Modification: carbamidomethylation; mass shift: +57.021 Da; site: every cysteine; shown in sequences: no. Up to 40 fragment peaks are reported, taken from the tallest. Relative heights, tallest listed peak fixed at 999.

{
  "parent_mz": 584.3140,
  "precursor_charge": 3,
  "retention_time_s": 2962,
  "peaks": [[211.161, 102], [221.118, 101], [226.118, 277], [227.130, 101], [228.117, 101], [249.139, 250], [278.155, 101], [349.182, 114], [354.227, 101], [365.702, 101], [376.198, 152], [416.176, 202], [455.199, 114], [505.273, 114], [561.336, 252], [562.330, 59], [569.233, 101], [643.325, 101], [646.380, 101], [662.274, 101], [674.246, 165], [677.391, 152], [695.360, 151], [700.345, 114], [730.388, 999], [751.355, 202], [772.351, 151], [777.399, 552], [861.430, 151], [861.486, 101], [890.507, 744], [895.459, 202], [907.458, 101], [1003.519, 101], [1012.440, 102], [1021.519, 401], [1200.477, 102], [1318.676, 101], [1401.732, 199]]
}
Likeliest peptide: KGVYLTDIMPQGVAMK
Confidence: 90%
Alternatives: -
Modifications: none
Molecular formula: C78H131N19O22S2
Calculated monoisotopic mass: 1749.9157 Da
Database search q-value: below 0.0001
Species: Mus musculus
Order taken from the database: K1-L5, T6-D7, P10-Q11, G12-A14, M15-K16
Fragment ions:
* 226.12 = internal PQ
* 278.16 = y2
* 365.70 = y7++
* 505.27 = y5
* 561.34 = b5
* 643.33 = b12-H2O++
* 730.39 = y7
* 777.40 = b7
* 861.43 = y8
* 890.51 = b8
* 1003.52 = b9-H2O
* 1021.52 = b9

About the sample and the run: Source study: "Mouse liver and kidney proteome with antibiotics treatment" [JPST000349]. The sample was sourced from Mus musculus. Proteins were cut into peptides with trypsin. The instrument was TripleTOF 5600.